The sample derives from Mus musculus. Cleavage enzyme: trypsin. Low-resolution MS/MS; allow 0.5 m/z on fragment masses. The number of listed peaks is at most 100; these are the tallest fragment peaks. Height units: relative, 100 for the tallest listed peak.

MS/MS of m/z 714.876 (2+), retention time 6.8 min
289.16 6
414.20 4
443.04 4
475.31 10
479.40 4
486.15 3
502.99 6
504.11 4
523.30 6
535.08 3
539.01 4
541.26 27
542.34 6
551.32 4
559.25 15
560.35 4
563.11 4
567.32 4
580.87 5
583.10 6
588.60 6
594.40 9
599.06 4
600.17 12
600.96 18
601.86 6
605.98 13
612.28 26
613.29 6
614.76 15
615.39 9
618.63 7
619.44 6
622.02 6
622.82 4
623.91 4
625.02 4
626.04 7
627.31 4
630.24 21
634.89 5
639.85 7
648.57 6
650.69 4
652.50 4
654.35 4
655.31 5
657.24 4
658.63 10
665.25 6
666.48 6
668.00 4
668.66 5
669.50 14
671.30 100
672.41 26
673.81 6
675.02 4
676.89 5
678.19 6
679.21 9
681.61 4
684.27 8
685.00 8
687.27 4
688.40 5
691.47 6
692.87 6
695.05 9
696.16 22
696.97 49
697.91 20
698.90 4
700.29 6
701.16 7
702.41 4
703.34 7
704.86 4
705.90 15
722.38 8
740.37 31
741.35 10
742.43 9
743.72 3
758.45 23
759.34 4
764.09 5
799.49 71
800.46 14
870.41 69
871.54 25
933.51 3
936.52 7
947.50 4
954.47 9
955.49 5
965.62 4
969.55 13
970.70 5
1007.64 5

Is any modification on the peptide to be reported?
No reportable modification.

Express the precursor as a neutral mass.
By the relation M = (m/z − 1.00728) × 2, M is 1427.737 Da.

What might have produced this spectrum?
AETGTVAGAPVSVNR
Chance of being right: 99%

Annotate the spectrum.
289.16 is y2, 475.31 is y4, 541.26 is b6-H2O, 542.34 is b6-H2O 13C, 559.25 is b6, 560.35 is b6 13C, 612.28 is b7-H2O, 613.29 is b7-H2O 13C, 614.76 is y13(2+), 630.24 is b7, 671.30 is y6, 672.41 is y6 13C, 687.27 is b8, 705.90 is precursor-H2O(2+), 740.37 is b9-H2O, 741.35 is b9-H2O 13C, 758.45 is b9, 759.34 is b9 13C, 799.49 is y8, 800.46 is y8 13C, 870.41 is y9, 871.54 is y9 13C, 936.52 is b11-H2O, 954.47 is b11, 955.49 is b11 13C, 969.55 is y10, 970.70 is y10 13C